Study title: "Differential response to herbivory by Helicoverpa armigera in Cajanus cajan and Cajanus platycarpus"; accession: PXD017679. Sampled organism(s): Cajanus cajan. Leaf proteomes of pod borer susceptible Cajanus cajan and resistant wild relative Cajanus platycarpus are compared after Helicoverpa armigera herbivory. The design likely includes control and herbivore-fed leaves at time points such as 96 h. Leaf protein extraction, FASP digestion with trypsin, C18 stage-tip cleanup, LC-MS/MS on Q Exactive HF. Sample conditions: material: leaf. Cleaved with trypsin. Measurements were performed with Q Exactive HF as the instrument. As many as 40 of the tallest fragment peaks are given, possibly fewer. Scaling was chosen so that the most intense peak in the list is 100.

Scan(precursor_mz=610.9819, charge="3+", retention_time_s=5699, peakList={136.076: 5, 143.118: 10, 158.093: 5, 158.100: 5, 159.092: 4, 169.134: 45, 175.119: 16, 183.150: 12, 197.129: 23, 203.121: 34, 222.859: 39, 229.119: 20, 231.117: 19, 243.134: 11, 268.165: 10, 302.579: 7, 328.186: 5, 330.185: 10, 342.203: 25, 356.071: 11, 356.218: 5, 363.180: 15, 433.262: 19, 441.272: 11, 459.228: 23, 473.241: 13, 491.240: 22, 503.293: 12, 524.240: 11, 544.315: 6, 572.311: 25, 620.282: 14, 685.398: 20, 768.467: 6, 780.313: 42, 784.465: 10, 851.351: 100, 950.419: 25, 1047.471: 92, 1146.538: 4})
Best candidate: MVVELIVPVAC(cam)EQGMR (confidence 99%)
Theoretical neutral mass: 1829.9202 Da; Intensity explained: 82%; Bonds covered: 13 of 15; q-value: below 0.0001; Source protein: Elongation factor Tu (KK1_009425, A0A151TT81); Observed mass: 1829.924 Da
Explained peaks:
175.119	y1 +R
363.180	y3 +GM
491.240	y4 +Q
620.282	y5 +E
780.313	y6 +C(cam)
851.351	y7 +A
950.419	y8 +V
1047.471	y9 +P
524.240	y9^2
1146.538	y10 +V
231.117	b2 +MV
330.185	b3 +V
459.228	b4 +E
572.311	b5 +L
685.398	b6 +I
784.465	b7 +V
158.093	y1-NH3
203.121	a2
544.315	a5
169.134	internal-VP-CO
197.129	internal-VP
229.119	internal-VE
243.134	internal-EL
268.165	internal-PVA
328.186	internal-VVE
342.203	internal-VEL
356.218	internal-ELI
441.272	internal-VVEL